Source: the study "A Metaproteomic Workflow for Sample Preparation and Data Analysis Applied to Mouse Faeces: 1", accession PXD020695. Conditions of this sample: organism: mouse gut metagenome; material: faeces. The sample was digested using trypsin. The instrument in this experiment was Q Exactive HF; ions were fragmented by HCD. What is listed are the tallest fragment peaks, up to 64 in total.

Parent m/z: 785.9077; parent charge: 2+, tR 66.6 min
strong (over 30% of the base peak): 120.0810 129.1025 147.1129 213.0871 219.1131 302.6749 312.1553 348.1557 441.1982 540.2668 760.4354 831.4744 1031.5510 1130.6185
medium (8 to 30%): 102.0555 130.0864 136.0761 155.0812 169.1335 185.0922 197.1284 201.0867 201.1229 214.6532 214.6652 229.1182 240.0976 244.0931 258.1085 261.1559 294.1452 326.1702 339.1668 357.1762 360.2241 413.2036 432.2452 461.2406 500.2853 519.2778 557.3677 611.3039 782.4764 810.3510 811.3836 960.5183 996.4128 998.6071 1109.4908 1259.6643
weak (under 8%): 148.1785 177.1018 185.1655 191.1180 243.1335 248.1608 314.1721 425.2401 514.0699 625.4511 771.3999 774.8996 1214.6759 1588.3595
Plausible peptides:
#1 DPVEVAEAPGFVVNK 90%
Modified residues: none
Chemical formula: C71H111N17O23
Mass error: -1.9 ppm
Matched intensity: 66%
Backbone bonds with an ion: 10 of 14
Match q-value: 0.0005
Measured neutral mass: 1569.801 Da
Residues whose order the peaks leave open: D1-P2, P9-V12
Fragment matches: 102.0555 imm E; 120.0810 imm F; 129.1025 y1-H2O; 130.0864 y1-NH3; 147.1129 y1; 155.0812 int PG; 169.1335 int PV-CO; 185.0922 a2; 197.1284 int PV; 201.0867 int AE; 201.1229 int VE-CO; 213.0871 b2; 229.1182 int VE; 261.1559 y2; 294.1452 b3-H2O; 312.1553 b3; 326.1702 int PVE; 360.2241 y3; 413.2036 a4; 425.2401 int PVEV; 441.1982 b4; 500.2853 int PGFVV; 540.2668 b5; 611.3039 b6; 760.4354 y7; 811.3836 b8; 831.4744 y8; 960.5183 y9; 1031.5510 y10; 1130.6185 y11; 1259.6643 y12